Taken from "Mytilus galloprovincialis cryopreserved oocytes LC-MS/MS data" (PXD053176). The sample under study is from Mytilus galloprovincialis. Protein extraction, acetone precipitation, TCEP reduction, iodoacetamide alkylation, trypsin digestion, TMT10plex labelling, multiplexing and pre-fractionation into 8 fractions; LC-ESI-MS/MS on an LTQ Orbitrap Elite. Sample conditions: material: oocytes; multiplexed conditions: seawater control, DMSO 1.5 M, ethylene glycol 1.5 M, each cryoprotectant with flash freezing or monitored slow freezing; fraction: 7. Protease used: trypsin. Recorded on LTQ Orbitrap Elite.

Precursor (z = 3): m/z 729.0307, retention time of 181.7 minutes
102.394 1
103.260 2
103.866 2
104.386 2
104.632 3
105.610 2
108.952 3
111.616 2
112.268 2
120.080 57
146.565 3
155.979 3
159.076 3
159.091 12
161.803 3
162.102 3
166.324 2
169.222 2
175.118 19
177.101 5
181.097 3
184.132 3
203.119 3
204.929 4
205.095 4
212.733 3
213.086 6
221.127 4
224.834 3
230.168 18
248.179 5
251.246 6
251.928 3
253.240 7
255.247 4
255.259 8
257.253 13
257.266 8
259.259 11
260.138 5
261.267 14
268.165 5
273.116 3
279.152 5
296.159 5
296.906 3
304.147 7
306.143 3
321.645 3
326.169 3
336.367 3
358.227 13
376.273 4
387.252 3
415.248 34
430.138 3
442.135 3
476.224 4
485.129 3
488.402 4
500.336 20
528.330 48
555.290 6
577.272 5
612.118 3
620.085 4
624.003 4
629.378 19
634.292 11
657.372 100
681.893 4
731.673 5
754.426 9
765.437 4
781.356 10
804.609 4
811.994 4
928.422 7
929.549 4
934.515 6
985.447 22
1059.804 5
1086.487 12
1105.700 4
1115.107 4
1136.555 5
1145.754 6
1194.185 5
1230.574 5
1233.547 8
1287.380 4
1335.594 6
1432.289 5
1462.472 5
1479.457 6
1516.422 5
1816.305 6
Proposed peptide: [TMT6plex]-QGLEPPTFTGFFGTWDR, probability 99%
Mods: a TMT 6/10/11-plex tag on the N-terminus
Protein match: Advillin (MGAL_10B091153, A0A8B6C2D1)
Location: 722-738
Order not shown by the fragments: P6-T7, W15-D16
Matched peaks: 175.118 y1 | 476.224 y3 | 577.272 y4 | 634.292 y5 | 781.356 y6 | 928.422 y7 | 985.447 y8 | 1086.487 y9 | 1233.547 y10 | 358.227 b1 | 415.248 b2 | 528.330 b3 | 657.372 b4 | 754.426 b5 | 273.116 y2-NH3 | 934.515 b7-H2O | 387.252 a2 | 500.336 a3 | 629.378 a4 | 159.076 internal TG | 177.101 internal GF-CO | 205.095 internal GF | 296.159 internal PPT | 306.143 internal FTG | 120.080 imm(F) | 159.091 imm(W) | 230.168 tag ion